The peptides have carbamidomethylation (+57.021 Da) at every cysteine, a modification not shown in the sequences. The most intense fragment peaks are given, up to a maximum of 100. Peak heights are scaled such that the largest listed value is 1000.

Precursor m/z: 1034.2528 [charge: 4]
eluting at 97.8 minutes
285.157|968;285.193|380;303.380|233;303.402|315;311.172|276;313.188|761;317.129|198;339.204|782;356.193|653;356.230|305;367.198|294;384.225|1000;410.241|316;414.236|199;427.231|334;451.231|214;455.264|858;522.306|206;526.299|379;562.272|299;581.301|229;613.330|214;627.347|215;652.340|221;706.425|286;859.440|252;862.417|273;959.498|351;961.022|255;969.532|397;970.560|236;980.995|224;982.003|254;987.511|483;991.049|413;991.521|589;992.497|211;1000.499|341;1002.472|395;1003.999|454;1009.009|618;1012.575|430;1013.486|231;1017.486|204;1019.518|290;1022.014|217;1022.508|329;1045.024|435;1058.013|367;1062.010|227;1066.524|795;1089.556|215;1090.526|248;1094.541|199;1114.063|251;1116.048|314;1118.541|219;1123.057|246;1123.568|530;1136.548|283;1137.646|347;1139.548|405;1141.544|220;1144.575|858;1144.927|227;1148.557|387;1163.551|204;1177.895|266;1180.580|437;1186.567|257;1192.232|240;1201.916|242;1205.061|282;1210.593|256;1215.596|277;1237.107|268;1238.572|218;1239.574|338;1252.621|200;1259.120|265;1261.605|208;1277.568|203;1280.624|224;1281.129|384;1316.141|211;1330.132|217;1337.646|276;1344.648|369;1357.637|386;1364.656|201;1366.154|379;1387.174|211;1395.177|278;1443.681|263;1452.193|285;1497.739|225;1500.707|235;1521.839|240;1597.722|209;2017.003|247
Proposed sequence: unknown

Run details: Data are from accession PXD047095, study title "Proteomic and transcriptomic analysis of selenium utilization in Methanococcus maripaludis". The sample was taken from Methanococcus maripaludis. Cell pellets lysed in urea/thiourea, reduced with DTT, alkylated with iodoacetamide, trypsin digested, ZipTip C18 desalted; nanoLC on Acclaim PepMap C18 with label-free DDA on a Q Exactive HF via NanoMate. Sample details: strain: JJ (DSM 2067); genome: CP026606; material: cells; medium: McSe medium. Cleaved with trypsin. The fragmentation method was HCD.